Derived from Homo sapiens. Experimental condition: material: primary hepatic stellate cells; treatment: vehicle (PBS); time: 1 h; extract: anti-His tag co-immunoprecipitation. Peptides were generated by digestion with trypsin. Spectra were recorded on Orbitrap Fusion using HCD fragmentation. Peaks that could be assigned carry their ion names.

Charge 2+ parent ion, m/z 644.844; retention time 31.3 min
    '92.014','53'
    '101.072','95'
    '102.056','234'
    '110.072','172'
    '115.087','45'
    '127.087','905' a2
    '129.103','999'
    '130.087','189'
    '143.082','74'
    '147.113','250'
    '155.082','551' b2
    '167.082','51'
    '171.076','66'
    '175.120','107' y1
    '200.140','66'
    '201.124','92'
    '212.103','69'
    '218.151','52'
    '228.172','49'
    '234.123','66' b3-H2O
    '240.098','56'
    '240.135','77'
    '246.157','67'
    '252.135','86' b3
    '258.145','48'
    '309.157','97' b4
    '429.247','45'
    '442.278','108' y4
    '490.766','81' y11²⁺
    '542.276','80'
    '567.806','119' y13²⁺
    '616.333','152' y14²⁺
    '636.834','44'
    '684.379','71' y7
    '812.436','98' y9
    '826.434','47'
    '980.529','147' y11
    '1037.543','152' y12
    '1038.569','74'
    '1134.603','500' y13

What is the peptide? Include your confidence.
#1 GPPGPAGANGAPGLR - 0.99

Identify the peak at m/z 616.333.
Peak m/z 616.333 -> y14²⁺: the last 14 residues (PPGPAGANGAPGLR), charge 2+.

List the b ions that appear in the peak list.
b2, b3 and b4.